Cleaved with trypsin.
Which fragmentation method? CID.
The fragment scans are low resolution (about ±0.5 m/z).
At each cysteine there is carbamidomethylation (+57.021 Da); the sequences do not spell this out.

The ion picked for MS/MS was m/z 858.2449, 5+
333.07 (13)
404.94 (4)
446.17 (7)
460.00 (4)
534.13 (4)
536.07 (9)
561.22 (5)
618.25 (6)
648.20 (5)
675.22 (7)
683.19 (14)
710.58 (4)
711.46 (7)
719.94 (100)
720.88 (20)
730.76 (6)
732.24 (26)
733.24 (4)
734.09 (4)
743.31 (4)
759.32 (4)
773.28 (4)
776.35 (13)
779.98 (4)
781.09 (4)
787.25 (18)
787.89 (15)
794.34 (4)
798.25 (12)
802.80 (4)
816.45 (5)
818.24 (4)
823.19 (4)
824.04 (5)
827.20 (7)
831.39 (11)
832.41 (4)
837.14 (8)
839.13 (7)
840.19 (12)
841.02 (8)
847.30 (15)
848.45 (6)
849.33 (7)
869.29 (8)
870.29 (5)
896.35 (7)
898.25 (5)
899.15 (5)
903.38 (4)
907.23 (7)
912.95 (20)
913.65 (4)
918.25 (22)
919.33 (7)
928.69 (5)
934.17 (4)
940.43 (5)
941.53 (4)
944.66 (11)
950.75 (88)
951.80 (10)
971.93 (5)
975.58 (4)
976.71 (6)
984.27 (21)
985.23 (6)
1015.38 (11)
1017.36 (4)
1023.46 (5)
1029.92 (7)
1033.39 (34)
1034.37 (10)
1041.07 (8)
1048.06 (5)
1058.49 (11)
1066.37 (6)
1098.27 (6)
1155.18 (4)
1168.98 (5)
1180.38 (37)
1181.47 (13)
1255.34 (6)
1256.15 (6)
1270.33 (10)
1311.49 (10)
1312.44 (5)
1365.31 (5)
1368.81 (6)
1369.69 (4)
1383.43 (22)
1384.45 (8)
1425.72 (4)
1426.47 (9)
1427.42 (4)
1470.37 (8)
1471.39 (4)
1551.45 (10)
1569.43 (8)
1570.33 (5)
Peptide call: LQAIHLEGEKEIVIYQDDLEGDVQIPGPPTNVQASEVSR 90%
Formula: C187H300N50O65
Mass error: +4.1 ppm
Intensity explained: 26%
Bond coverage: 6 of 38
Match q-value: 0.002
Precursor neutral mass: 4286.188 Da
Residues the ladder does not order: L1-I14, Y15-D22, V23-Q24, P26-V32, A34-R39
Peak assignments: 648.20 = y6+, 719.94 = y14++, 776.35 = y7+, 787.89 = b14++, 837.14 = b22+++, 912.95 = b24+++, 950.75 = b25+++, 1255.34 = b22++, 1368.81 = b24++